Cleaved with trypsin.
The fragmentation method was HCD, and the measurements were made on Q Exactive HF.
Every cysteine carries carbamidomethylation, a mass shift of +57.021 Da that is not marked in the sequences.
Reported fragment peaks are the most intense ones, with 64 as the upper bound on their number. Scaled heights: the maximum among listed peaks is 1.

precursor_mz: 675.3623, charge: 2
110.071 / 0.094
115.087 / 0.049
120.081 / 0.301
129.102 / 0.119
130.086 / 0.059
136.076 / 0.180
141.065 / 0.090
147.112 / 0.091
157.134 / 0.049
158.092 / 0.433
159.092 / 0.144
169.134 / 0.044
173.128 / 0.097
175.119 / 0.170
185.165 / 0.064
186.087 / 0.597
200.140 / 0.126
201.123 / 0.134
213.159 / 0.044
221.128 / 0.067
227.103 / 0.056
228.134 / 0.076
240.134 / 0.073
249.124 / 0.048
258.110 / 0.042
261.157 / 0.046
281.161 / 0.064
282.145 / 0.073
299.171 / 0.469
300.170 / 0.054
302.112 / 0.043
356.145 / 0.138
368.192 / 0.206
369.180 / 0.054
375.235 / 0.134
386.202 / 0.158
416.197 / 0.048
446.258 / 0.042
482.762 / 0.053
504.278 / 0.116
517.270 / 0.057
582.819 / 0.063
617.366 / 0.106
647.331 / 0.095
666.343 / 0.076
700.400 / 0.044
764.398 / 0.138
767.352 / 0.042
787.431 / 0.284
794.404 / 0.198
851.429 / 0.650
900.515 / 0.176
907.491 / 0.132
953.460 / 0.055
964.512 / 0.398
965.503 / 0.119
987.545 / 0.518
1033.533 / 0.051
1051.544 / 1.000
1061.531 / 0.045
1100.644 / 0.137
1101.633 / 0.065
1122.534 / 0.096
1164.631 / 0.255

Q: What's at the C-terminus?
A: Arginine (R).

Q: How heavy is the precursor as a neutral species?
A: It comes to 1348.710 Da, via (m/z − 1.00728) × 2.

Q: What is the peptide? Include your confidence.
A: NALSLSM(ox)LESLR - 0.90

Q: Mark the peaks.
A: a2 at 158.092 | int LS-CO at 173.128 | y1 at 175.119 | b2 at 186.087 | int LS at 201.123 | b3-H2O at 281.161 | b3-NH3 at 282.145 | b3 at 299.171 | b4-H2O at 368.192 | b4-NH3 at 369.180 | y3 at 375.235 | b4 at 386.202 | y8++ at 482.762 | y4 at 504.278 | y9-H2O++ at 517.270 | y10++ at 582.819 | y5 at 617.366 | y6-CH4SO at 700.400 | y6 at 764.398 | y7-CH4SO at 787.431 | y7 at 851.429 | y8-CH4SO at 900.515 | y8 at 964.512 | y9-CH4SO at 987.545 | y9-H2O at 1033.533 | y9 at 1051.544 | y10 at 1164.631

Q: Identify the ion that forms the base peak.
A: The ion observed at m/z 1051.544 is y9. It represents the last 9 residues (SLSMLESLR), charge 1+.

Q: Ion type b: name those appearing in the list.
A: b2, b3 and b4.

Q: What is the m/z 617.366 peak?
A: Assignment for m/z 617.366: y5, i.e. the last 5 residues (LESLR), charge 1+.

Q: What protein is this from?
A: Enoyl-CoA hydratase domain-containing protein 3, mitochondrial (F2P81_018927, A0A2U9B3F3), residues 61 to 72; the same sequence is also encoded elsewhere (other genes: 1).